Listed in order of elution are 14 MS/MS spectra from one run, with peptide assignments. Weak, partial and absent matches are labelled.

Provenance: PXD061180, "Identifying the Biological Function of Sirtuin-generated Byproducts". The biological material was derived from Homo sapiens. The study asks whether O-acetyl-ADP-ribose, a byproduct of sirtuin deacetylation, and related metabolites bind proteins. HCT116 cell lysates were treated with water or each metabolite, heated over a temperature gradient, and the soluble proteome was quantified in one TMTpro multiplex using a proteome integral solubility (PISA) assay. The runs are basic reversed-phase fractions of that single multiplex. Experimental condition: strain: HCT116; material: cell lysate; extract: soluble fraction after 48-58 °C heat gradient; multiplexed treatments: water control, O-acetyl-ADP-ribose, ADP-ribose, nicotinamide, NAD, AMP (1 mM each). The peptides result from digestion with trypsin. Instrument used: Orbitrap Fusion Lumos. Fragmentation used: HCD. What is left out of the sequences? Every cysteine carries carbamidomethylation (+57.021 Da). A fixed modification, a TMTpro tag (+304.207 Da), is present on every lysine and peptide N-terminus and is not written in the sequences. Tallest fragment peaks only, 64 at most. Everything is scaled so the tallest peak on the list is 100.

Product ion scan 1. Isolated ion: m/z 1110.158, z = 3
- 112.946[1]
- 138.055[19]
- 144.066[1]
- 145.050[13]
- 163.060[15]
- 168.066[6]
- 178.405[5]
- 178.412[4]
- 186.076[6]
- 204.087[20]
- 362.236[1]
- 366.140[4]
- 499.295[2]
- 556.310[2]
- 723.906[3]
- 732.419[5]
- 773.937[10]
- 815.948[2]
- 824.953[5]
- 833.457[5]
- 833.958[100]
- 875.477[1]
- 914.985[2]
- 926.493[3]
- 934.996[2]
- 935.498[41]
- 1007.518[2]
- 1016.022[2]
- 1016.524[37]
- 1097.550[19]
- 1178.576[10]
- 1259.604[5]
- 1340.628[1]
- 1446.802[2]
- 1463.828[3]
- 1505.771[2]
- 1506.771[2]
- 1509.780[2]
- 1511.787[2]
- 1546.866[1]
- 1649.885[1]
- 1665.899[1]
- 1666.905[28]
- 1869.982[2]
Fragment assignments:
* 362.236 = b1
* 499.295 = b2
* 138.055 = HexNAc fragment
* 144.066 = HexNAc fragment
* 168.066 = HexNAc-2H2O
* 186.076 = HexNAc-H2O
* 204.087 = HexNAc
* 366.140 = HexHexNAc
* 556.310 = Y1^3
* 732.419 = Y0^2
* 833.958 = Y1^2
* 935.498 = Y2^2
* 1016.524 = Y3^2
* 1097.550 = Y4^2
* 1178.576 = Y5^2
* 1463.828 = Y0
* 1666.905 = Y1
* 1869.982 = Y2
Call: GHTLTLN(HexNAc2Hex9)FTR
How sure: fairly high, 90%
Mods: an N-glycan of composition HexNAc2Hex9 on N7
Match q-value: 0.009

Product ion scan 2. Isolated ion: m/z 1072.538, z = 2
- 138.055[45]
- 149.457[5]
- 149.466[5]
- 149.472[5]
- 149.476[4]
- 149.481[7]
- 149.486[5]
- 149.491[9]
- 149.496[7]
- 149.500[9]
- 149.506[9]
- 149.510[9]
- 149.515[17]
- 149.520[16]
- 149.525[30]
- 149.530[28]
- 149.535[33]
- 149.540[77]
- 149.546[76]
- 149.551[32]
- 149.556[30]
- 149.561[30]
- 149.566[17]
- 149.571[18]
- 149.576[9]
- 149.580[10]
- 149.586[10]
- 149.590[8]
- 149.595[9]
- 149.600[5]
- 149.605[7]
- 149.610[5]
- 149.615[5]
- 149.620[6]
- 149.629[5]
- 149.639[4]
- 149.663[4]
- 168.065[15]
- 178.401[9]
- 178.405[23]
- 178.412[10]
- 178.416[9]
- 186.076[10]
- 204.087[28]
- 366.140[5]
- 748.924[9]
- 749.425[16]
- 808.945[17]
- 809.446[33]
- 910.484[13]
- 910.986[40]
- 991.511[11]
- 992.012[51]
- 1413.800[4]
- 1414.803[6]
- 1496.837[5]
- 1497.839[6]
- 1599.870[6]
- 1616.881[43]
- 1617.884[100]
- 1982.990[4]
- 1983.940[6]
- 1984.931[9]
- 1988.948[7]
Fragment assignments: none
Call: no confident match

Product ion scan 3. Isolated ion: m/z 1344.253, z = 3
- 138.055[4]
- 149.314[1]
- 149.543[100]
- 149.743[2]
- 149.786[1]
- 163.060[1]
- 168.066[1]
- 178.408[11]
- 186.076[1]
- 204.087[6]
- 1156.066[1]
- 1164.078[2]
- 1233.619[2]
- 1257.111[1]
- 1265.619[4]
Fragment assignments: none
Call: unassigned

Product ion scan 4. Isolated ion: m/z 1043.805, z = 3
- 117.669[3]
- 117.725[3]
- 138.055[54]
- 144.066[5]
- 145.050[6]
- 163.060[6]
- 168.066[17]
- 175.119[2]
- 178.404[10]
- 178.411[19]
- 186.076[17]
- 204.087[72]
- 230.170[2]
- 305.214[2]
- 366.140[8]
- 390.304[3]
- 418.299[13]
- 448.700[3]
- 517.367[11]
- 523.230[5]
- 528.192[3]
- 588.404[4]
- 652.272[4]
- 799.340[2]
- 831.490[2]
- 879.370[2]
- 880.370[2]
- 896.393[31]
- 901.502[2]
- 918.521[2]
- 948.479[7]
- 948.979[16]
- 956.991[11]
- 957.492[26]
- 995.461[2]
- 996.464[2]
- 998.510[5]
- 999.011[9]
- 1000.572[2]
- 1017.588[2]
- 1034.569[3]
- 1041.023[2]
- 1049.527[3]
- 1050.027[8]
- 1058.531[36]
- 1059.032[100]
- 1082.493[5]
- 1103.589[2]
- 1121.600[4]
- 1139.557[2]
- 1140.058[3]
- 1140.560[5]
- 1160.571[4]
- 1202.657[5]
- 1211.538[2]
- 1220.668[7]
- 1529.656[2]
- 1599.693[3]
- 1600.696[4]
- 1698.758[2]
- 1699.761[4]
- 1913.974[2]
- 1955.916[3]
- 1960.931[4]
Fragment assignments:
* 175.119 = y1
* 523.230 = y4
* 652.272 = y5
* 799.340 = y6
* 896.393 = y7
* 448.700 = y7^2
* 995.461 = y8
* 1082.493 = y9
* 1211.538 = y10
* 418.299 = b1
* 517.367 = b2
* 588.404 = b3
* 831.490 = b5
* 918.521 = b6
* 1017.588 = b7
* 879.370 = y7-NH3
* 901.502 = b6-NH3
* 1000.572 = b7-NH3
* 390.304 = a1
* 138.055 = HexNAc fragment
* 144.066 = HexNAc fragment
* 168.066 = HexNAc-2H2O
* 186.076 = HexNAc-H2O
* 204.087 = HexNAc
* 366.140 = HexHexNAc
* 528.192 = Hex2HexNAc
* 956.991 = Y0^2
* 1058.531 = Y1^2
* 305.214 = cleaved tag
* 996.464 = y8 13C
Call: LVAN(HexNAc2Hex5)ESVPFETSCR
How sure: fairly high, 90%
Mods: an N-glycan of composition HexNAc2Hex5 on N4
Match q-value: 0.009

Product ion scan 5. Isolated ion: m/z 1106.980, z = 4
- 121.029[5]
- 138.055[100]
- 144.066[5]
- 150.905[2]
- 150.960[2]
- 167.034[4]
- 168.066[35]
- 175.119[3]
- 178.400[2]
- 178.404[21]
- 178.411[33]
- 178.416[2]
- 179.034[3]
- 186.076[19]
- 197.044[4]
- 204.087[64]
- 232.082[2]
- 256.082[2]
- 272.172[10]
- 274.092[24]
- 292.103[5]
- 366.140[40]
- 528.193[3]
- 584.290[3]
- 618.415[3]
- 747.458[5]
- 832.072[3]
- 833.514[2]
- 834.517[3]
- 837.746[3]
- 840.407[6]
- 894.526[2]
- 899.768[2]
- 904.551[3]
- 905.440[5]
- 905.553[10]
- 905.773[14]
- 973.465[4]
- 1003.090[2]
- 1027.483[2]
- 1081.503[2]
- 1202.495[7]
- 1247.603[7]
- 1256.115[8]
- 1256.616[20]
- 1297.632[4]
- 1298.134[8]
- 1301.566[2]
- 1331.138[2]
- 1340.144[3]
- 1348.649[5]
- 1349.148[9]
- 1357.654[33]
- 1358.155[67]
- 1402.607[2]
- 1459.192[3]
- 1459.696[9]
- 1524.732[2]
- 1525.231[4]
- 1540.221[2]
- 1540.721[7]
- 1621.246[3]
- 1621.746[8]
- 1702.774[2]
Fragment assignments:
* 175.119 = y1
* 584.290 = y5
* 840.407 = y7
* 1202.495 = y10
* 1301.566 = y11
* 1402.607 = y12
* 618.415 = b3
* 747.458 = b4
* 894.526 = b5
* 138.055 = HexNAc fragment
* 144.066 = HexNAc fragment
* 168.066 = HexNAc-2H2O
* 186.076 = HexNAc-H2O
* 204.087 = HexNAc
* 274.092 = NeuAc-H2O
* 292.103 = NeuAc
* 366.140 = HexHexNAc
* 528.193 = Hex2HexNAc
* 837.746 = Y0^3
* 905.440 = Y1^3
* 1256.115 = Y0^2
* 1357.654 = Y1^2
* 1459.192 = Y2^2
* 1540.221 = Y3^2
* 1621.246 = Y4^2
* 905.773 = Y1^3 13C
* 1256.616 = Y0^2 13C
* 1358.155 = Y1^2 13C
* 1459.696 = Y2^2 13C
* 1540.721 = Y3^2 13C
* 1621.746 = Y4^2 13C
Call: SLLEFN(HexNAc4Hex5NeuAc1)TTVSCDQQGTNHR
How sure: fairly high, 90%
Mods: an N-glycan of composition HexNAc4Hex5NeuAc1 on N6
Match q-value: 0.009

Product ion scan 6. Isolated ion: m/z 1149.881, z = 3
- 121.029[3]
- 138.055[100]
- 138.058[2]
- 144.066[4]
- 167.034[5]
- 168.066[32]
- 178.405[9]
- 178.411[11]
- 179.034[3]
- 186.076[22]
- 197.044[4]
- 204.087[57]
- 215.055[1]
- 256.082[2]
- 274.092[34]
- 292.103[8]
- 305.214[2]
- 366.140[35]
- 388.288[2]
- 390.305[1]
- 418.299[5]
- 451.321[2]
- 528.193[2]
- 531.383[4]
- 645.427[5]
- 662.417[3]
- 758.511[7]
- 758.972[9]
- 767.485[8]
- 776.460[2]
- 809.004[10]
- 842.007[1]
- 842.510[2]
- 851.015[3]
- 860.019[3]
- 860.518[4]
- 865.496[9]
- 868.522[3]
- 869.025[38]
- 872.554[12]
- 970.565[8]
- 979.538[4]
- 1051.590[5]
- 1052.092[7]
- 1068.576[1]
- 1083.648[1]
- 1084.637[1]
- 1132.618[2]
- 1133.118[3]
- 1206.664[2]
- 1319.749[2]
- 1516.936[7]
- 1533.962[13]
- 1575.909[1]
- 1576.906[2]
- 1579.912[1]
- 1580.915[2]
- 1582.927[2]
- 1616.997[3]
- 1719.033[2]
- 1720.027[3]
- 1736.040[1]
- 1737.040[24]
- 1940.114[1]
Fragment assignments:
* 451.321 = y1
* 662.417 = y3
* 776.460 = y4
* 418.299 = b1
* 531.383 = b2
* 645.427 = b3
* 758.511 = b4
* 872.554 = b5
* 1083.648 = b7
* 390.305 = a1
* 138.055 = HexNAc fragment
* 144.066 = HexNAc fragment
* 168.066 = HexNAc-2H2O
* 186.076 = HexNAc-H2O
* 204.087 = HexNAc
* 274.092 = NeuAc-H2O
* 292.103 = NeuAc
* 366.140 = HexHexNAc
* 528.193 = Hex2HexNAc
* 767.485 = Y0^2
* 869.025 = Y1^2
* 970.565 = Y2^2
* 1051.590 = Y3^2
* 1132.618 = Y4^2
* 1533.962 = Y0
* 1737.040 = Y1
* 1940.114 = Y2
* 305.214 = cleaved tag
* 1052.092 = Y3^2 13C
* 1133.118 = Y4^2 13C
Call: LLNINPN(HexNAc4Hex5NeuAc1)K
How sure: fairly high, 90%
Mods: an N-glycan of composition HexNAc4Hex5NeuAc1 on N7
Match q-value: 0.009

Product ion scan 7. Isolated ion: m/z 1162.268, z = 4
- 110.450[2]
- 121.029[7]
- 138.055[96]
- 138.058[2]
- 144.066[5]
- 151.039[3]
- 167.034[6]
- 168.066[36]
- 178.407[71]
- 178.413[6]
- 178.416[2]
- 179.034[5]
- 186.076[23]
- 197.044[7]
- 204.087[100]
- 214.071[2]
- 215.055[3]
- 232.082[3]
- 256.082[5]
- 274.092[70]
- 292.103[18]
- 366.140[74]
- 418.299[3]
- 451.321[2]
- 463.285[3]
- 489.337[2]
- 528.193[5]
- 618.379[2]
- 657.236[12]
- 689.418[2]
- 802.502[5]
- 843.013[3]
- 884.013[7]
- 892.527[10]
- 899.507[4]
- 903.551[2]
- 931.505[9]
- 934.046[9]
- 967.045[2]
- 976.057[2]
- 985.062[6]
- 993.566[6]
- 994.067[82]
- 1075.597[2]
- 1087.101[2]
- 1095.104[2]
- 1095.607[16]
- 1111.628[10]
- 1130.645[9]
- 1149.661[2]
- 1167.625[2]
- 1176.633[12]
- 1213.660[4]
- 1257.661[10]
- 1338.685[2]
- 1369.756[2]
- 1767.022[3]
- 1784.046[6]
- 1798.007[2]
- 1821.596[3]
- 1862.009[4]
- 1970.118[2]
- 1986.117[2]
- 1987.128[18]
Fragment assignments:
* 451.321 = y1
* 418.299 = b1
* 489.337 = b2
* 618.379 = b3
* 689.418 = b4
* 802.502 = b5
* 903.551 = b6
* 138.055 = HexNAc fragment
* 144.066 = HexNAc fragment
* 168.066 = HexNAc-2H2O
* 186.076 = HexNAc-H2O
* 204.087 = HexNAc
* 274.092 = NeuAc-H2O
* 292.103 = NeuAc
* 366.140 = HexHexNAc
* 528.193 = Hex2HexNAc
* 657.236 = HexHexNAcNeuAc
* 892.527 = Y0^2
* 994.067 = Y1^2
* 1095.607 = Y2^2
* 1176.633 = Y3^2
* 1257.661 = Y4^2
* 1338.685 = Y5^2
* 1784.046 = Y0
* 1987.128 = Y1
Call: LAEALTTSQN(HexNAc5Hex6NeuAc3)K via the M+1 peak
How sure: fairly high, 90%
Mods: an N-glycan of composition HexNAc5Hex6NeuAc3 on N10
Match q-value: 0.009

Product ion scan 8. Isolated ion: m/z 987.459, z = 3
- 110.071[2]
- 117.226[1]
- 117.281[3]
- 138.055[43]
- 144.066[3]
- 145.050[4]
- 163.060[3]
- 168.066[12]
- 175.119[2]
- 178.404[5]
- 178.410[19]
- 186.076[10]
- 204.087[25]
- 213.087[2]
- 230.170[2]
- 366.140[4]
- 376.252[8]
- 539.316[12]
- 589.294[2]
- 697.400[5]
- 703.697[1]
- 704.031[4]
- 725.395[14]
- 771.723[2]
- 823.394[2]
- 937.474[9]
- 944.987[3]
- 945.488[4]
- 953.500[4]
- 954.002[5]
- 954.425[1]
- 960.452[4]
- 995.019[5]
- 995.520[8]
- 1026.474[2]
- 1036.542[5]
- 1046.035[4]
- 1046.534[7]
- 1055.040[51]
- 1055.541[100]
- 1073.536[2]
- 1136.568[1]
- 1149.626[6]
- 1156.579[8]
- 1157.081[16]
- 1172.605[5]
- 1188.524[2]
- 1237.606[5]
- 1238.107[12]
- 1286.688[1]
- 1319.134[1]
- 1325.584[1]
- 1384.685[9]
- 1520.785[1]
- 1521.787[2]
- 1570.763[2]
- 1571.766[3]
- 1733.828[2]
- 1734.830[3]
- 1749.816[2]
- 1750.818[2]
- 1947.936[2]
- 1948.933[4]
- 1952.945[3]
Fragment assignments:
* 175.119 = y1
* 376.252 = b1
* 539.316 = b2
* 725.395 = b3
* 937.474 = b5
* 1036.542 = b6
* 1149.626 = b7
* 1286.688 = b8
* 1520.785 = b10
* 697.400 = a3
* 138.055 = HexNAc fragment
* 144.066 = HexNAc fragment
* 168.066 = HexNAc-2H2O
* 186.076 = HexNAc-H2O
* 204.087 = HexNAc
* 366.140 = HexHexNAc
* 703.697 = Y1^3
* 953.500 = Y0^2
* 1055.040 = Y1^2
* 1156.579 = Y2^2
* 1237.606 = Y3^2
* 213.087 = int(PD)
* 110.071 = imm(H)
* 954.002 = Y0^2 13C
* 1055.541 = Y1^2 13C
* 1157.081 = Y2^2 13C
* 1238.107 = Y3^2 13C
* 1521.787 = b10 13C
Call: AYWPDVIHSFPN(HexNAc2Hex4)R
How sure: fairly high, 90%
Mods: an N-glycan of composition HexNAc2Hex4 on N12
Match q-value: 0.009

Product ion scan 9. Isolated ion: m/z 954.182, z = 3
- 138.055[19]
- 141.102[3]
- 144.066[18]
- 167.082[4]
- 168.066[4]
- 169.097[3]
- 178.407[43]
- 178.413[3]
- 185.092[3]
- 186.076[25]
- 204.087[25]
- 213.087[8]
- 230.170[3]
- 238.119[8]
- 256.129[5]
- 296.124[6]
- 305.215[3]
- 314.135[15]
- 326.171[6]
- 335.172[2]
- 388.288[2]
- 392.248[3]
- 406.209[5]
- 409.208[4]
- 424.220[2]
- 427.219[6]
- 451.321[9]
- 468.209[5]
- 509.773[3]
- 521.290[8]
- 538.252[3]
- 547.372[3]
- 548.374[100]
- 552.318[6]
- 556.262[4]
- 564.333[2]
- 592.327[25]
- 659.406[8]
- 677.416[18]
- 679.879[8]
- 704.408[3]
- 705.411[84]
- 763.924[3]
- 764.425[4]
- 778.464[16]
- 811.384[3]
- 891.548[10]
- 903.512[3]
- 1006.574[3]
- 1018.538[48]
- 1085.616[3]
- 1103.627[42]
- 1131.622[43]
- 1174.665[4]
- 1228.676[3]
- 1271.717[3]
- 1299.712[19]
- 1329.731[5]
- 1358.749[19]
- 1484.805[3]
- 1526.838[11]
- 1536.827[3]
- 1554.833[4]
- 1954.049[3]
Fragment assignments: none
Call: not identified

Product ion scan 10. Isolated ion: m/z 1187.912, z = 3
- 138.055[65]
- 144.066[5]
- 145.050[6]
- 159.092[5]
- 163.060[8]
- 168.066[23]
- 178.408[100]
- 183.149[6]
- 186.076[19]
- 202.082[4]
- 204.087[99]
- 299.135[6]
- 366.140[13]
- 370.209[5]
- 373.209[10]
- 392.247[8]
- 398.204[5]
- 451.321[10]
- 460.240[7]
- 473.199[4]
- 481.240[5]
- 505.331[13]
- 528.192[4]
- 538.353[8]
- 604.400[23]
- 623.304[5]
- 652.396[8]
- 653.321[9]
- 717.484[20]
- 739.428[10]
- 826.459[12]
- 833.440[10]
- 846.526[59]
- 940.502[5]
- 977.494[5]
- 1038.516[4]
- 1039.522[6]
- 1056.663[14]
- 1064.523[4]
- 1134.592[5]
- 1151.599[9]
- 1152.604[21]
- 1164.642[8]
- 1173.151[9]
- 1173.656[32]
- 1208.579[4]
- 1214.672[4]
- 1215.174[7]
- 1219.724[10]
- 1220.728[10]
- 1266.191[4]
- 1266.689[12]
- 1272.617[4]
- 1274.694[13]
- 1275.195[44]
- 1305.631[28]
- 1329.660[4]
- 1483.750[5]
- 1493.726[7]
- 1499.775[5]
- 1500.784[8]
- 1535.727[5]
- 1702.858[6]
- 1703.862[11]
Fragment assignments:
* 451.321 = y1
* 538.353 = y2
* 652.396 = y3
* 739.428 = y4
* 826.459 = y5
* 940.502 = y6
* 1499.775 = y10
* 392.247 = b1
* 505.331 = b2
* 604.400 = b3
* 717.484 = b4
* 846.526 = b5
* 1056.663 = b7
* 1219.724 = b8
* 1272.617 = y8-NH3
* 138.055 = HexNAc fragment
* 144.066 = HexNAc fragment
* 168.066 = HexNAc-2H2O
* 186.076 = HexNAc-H2O
* 204.087 = HexNAc
* 366.140 = HexHexNAc
* 528.192 = Hex2HexNAc
* 1173.151 = Y0^2
* 1274.694 = Y1^2
* 202.082 = int(NS)
* 159.092 = imm(W)
* 1220.728 = b8 13C
* 1500.784 = y10 13C
Call: SIVLEPIYWN(HexNAc2Hex5)SSNSK
How sure: fairly high, 90%
Mods: an N-glycan of composition HexNAc2Hex5 on N10
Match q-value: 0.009

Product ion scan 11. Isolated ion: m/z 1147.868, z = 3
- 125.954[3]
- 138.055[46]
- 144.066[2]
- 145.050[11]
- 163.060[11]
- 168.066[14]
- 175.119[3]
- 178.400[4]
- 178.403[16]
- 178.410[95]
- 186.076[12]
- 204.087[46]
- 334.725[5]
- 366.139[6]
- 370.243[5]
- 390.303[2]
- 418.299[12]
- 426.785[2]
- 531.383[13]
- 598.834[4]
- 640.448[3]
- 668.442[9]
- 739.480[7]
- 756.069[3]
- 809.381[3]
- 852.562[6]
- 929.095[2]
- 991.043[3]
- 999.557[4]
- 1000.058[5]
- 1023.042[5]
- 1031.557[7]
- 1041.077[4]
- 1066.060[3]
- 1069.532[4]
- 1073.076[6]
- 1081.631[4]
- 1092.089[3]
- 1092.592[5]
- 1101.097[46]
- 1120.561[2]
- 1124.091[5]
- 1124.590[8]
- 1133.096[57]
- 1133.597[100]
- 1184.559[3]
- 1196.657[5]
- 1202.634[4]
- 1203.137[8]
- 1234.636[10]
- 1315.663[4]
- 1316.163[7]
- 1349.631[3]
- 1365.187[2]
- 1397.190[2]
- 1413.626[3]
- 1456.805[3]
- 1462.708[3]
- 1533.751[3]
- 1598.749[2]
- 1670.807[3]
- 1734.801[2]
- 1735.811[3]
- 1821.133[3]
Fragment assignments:
* 175.119 = y1
* 418.299 = b1
* 531.383 = b2
* 668.442 = b3
* 334.725 = b3^2
* 739.480 = b4
* 370.243 = b4^2
* 852.562 = b5
* 426.785 = b5^2
* 1081.631 = b8
* 1196.657 = b9
* 598.834 = b9^2
* 1456.805 = b11
* 390.303 = a1
* 640.448 = a3
* 138.055 = HexNAc fragment
* 144.066 = HexNAc fragment
* 168.066 = HexNAc-2H2O
* 186.076 = HexNAc-H2O
* 204.087 = HexNAc
* 366.139 = HexHexNAc
* 1031.557 = Y0^2
* 1133.096 = Y1^2
* 1234.636 = Y2^2
* 1315.663 = Y3^2
* 1133.597 = Y1^2 13C
* 1316.163 = Y3^2 13C
Call: LLHALGGDDFLGM(ox)LN(HexNAc2Hex6)R via the M+1 peak
How sure: fairly high, 90%
Mods: oxidation on M13 and an N-glycan of composition HexNAc2Hex6 on N15
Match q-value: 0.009

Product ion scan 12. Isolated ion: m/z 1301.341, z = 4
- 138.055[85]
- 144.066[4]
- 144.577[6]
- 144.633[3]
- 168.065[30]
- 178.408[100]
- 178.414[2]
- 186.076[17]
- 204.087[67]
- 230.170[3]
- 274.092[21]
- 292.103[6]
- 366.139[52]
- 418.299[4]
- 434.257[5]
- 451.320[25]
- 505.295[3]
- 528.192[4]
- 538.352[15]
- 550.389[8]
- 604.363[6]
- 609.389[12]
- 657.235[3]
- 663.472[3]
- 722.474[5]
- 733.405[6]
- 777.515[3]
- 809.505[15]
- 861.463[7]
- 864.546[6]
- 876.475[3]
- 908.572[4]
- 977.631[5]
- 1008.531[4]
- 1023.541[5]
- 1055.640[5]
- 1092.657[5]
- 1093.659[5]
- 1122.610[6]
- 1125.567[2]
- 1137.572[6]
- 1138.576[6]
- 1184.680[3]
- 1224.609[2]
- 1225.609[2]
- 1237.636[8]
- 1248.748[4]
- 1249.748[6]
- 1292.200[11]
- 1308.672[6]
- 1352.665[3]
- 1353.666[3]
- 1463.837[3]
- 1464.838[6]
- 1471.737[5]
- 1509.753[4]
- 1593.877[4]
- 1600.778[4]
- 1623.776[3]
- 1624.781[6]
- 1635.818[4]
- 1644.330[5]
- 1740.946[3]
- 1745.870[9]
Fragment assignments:
* 451.320 = y1
* 538.352 = y2
* 609.389 = y3
* 722.474 = y4
* 809.505 = y5
* 908.572 = y6
* 1055.640 = y7
* 1184.680 = y8
* 418.299 = b1
* 876.475 = b5
* 1023.541 = b6
* 1122.610 = b7
* 1237.636 = b8
* 1308.672 = b9
* 1471.737 = b10
* 1600.778 = b11
* 138.055 = HexNAc fragment
* 144.066 = HexNAc fragment
* 168.065 = HexNAc-2H2O
* 186.076 = HexNAc-H2O
* 204.087 = HexNAc
* 274.092 = NeuAc-H2O
* 292.103 = NeuAc
* 366.139 = HexHexNAc
* 528.192 = Hex2HexNAc
* 657.235 = HexHexNAcNeuAc
* 1644.330 = Y0^2
* 1745.870 = Y1^2
Call: ITNENFVDAYENSN(HexNAc4Hex5NeuAc1)STEFVSLASK via the M+1 peak
How sure: fairly high, 90%
Mods: an N-glycan of composition HexNAc4Hex5NeuAc1 on N14
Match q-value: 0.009

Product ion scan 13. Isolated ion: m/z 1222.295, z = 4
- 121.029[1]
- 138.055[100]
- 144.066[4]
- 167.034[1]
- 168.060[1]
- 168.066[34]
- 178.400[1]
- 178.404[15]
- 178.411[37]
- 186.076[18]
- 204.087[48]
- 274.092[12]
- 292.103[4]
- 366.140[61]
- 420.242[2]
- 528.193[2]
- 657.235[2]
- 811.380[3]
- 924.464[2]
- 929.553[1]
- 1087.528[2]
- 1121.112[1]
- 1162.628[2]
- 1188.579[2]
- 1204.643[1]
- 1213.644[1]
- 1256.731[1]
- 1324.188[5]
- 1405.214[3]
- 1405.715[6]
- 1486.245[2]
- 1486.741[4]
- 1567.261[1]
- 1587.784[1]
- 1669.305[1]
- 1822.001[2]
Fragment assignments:
* 420.242 = b1
* 811.380 = b4
* 924.464 = b5
* 1087.528 = b6
* 1188.579 = b7
* 138.055 = HexNAc fragment
* 144.066 = HexNAc fragment
* 168.066 = HexNAc-2H2O
* 186.076 = HexNAc-H2O
* 204.087 = HexNAc
* 274.092 = NeuAc-H2O
* 292.103 = NeuAc
* 366.140 = HexHexNAc
* 528.193 = Hex2HexNAc
* 657.235 = HexHexNAcNeuAc
* 1121.112 = Y0^2
* 1324.188 = Y2^2
* 1405.214 = Y3^2
* 1486.245 = Y4^2
* 1567.261 = Y5^2
* 1405.715 = Y3^2 13C
* 1486.741 = Y4^2 13C
Call: DFEDLYTPVN(HexNAc6Hex7NeuAc1)GSIVIVR via the M+1 peak
How sure: fairly high, 90%
Mods: an N-glycan of composition HexNAc6Hex7NeuAc1 on N10
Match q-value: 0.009

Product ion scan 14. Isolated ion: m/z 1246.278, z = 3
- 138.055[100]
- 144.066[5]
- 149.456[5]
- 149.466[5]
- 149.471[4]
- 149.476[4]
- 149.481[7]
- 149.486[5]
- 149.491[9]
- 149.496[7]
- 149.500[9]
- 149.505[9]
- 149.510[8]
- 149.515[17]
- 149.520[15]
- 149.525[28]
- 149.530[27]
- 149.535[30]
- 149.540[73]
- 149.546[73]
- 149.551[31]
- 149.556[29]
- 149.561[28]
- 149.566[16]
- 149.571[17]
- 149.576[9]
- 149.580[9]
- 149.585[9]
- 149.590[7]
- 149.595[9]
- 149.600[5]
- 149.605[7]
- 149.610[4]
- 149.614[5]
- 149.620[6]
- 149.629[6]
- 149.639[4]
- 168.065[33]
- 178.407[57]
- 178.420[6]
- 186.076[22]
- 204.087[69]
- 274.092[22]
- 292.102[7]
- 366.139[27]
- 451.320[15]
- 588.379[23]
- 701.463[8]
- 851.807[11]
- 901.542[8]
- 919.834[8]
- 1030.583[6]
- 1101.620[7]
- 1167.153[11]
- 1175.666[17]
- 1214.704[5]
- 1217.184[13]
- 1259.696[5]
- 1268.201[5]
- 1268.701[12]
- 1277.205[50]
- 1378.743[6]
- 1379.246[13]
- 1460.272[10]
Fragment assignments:
* 451.320 = y1
* 588.379 = y2
* 701.463 = y3
* 901.542 = y5
* 1030.583 = y6
* 1101.620 = y7
* 1214.704 = y8
* 138.055 = HexNAc fragment
* 144.066 = HexNAc fragment
* 168.065 = HexNAc-2H2O
* 186.076 = HexNAc-H2O
* 204.087 = HexNAc
* 274.092 = NeuAc-H2O
* 292.102 = NeuAc
* 366.139 = HexHexNAc
* 851.807 = Y1^3
* 1175.666 = Y0^2
* 1277.205 = Y1^2
* 1378.743 = Y2^2
* 1379.246 = Y2^2 13C
Call: GLGFN(HexNAc3Hex3NeuAc1)LTELAEAEIHK
How sure: fairly high, 90%
Mods: an N-glycan of composition HexNAc3Hex3NeuAc1 on N5
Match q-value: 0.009